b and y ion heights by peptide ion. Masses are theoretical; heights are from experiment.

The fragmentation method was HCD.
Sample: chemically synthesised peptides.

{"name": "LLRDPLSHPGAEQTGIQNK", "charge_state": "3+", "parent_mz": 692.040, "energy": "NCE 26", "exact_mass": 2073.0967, "mass": [147.113,261.156,466.769,498.303,571.794,579.325,660.367,683.839,707.875,758.399,786.910,788.908,795.472,843.452,907.481,917.469,924.472,932.531,964.503,1045.527,1142.580], "intensity": [10,13,18,17,100,6,8,7,10,6,16,26,11,19,17,7,6,62,9,6,24], "ion": ["y1","y2","b8^2","b4","y11^2","b11^2","y6","y13^2","b13^2","b14^2","b15^2","y15^2","b7","b16^2","b17^2","y8","y17^2","b8","b18^2","y10","y11"]}

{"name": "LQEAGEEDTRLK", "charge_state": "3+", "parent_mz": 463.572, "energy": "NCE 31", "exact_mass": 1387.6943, "mass": [147.113,242.150,259.176,260.197,316.690,371.193,381.211,416.298,445.733,474.243,499.251,509.762,517.346,574.283,621.802,632.373,638.312,761.415,890.458,947.479,1018.516], "intensity": [50,54,16,13,7,10,12,10,10,58,4,76,45,100,4,34,29,47,9,27,14], "ion": ["y1","b2","y4^2","y2","y5^2","b3","y6^2","y3","y7^2","y8^2","b5","y9^2","y4","y10^2","b11^2","y5","y11^2","y6","y7","y8","y9"]}

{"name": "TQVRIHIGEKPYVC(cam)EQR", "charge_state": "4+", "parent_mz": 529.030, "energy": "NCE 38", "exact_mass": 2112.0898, "mass": [175.119,230.114,243.145,296.629,303.178,329.182,346.163,368.217,420.579,424.759,432.220,453.269,476.221,485.283,517.791,540.269,561.300,581.838,592.251,598.367,628.668,671.355,689.843,691.319,735.426,758.372,848.510,854.383,905.532,951.435,1034.574,1079.530,1265.594], "intensity": [27,20,2,3,45,2,1,21,3,4,20,5,21,25,8,7,1,9,98,19,10,5,4,56,44,2,4,35,3,100,8,8,2], "ion": ["y1","b2","b4^2","y4^2","y2","b3","y5^2","b6^2","b11^3","b7^2","y3","b8^2","y7^2","b4","b9^2","y8^2","b14^3","b10^2","y4","b5","y15^3","y16^3","y11^2","y5","b6","y12^2","b7","y6","b8","y7","b9","y8","y10"]}

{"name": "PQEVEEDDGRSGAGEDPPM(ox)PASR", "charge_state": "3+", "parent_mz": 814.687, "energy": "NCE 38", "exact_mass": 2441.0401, "mass": [175.119,226.119,262.151,337.668,355.161,386.195,430.241,454.230,577.276,674.329,750.847,771.382,808.360,827.342,836.340,930.395,942.369,994.916,1108.972,1299.545,1556.646,1671.673], "intensity": [14,100,3,4,67,8,24,12,2,8,5,81,2,4,4,4,4,2,2,2,2,2], "ion": ["y1","b2","y2","y6^2","b3","y7^2","y4","b4","y5","y6","y15^2","y7","y16^2","b7","b16^2","y18^2","b8","y19^2","y21^2","b12","b15","b16"]}

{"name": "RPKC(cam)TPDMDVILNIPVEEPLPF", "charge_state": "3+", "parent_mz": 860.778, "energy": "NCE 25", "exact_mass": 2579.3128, "mass": [166.086,254.161,263.139,376.223,473.276,600.779,602.318,643.334,657.321,713.863,731.361,770.884,827.426,855.414,875.953,925.487,927.482,986.455,990.008,1040.566,1054.529,1103.056,1159.598,1200.550,1267.693,1313.634,1426.718,1540.761,1653.845], "intensity": [1,3,100,1,5,3,1,2,5,3,2,14,19,2,2,4,6,1,6,1,15,7,27,1,1,2,1,1,8], "ion": ["y1","b2","y2","y3","y4","b10^2","y5","b5","b11^2","b12^2","y6","b13^2","b14^2","b7","b15^2","b16^2","y8","b8","b17^2","y9","b18^2","b19^2","b20^2","b10","y11","b11","b12","b13","b14"]}

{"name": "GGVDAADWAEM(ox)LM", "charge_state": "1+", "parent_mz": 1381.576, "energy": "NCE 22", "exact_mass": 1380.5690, "mass": [772.326,796.337,843.363,911.364,972.406,982.401,1119.441,1232.525], "intensity": [41,42,51,14,51,15,55,100], "ion": ["b8","y6","b9","y7","b10","y8","b11","b12"]}

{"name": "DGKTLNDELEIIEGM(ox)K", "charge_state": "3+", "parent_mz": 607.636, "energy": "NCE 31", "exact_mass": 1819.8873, "mass": [147.113,173.056,294.148,297.152,301.151,351.170,353.694,372.680,402.198,437.201,480.212,493.743,515.282,558.264,593.296,629.325,706.380,744.352,835.423,873.395,948.507,986.479,1115.521,1228.606], "intensity": [12,2,8,10,4,46,8,19,2,21,61,7,13,13,100,15,77,39,73,79,25,26,37,7], "ion": ["y1","b2","y2","y5^2","b3","y3","y6^2","b7^2","b4","b8^2","y4","b9^2","b5","b10^2","y5","b6","y6","b7","y7","b8","y8","b9","b10","b11"]}

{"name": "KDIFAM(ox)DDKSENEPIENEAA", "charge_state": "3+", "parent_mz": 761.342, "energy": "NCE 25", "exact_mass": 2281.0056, "mass": [161.092,244.129,290.135,357.213,404.178,504.282,533.220,575.319,584.271,648.792,705.814,743.357,770.335,818.862,837.381,875.404,939.925,952.408,996.946,1061.468], "intensity": [46,9,3,12,5,7,6,19,9,7,9,25,96,12,7,100,93,6,64,100], "ion": ["y2","b2","y3","b3","y4","b4","y5","b5","b10^2","b11^2","b12^2","y7","b13^2","b14^2","b7","b15^2","b16^2","b8","b17^2","b18^2"]}

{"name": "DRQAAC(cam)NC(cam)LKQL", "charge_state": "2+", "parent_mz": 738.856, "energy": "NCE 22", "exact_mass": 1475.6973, "mass": [260.160,388.255,542.268,609.279,673.309,681.342,976.372,1089.456,1217.551], "intensity": [17,18,9,27,100,40,14,46,38], "ion": ["y2","y3","b5","b10^2","b11^2","y11^2","b8","b9","b10"]}

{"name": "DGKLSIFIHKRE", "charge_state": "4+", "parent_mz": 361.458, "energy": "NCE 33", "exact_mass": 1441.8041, "mass": [148.060,173.056,277.161,285.161,301.151,304.162,341.703,414.235,415.238,432.257,443.266,471.780,501.267,506.285,515.296,569.315,571.838,682.399,829.468,1029.584], "intensity": [9,1,2,96,5,12,38,9,79,48,2,11,13,3,17,100,7,30,22,2], "ion": ["y1","b2","y6^3","y4^2","b3","y2","y5^2","b4","y6^2","y3","y11^3","y7^2","b5","b9^2","y8^2","y4","y9^2","y5","y6","y8"]}

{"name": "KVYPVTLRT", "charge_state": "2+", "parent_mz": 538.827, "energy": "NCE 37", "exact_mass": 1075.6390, "mass": [120.066,228.171,276.167,295.187,343.713,389.251,391.234,425.245,479.298,490.298,587.355,589.367,686.420,688.403,801.487,849.483,948.551], "intensity": [1,14,4,1,37,6,15,7,1,16,1,15,100,1,1,70,26], "ion": ["y1","b2","y2","y5^2","y6^2","y3","b3","y7^2","b8^2","y4","b5","y5","y6","b6","b7","y7","y8"]}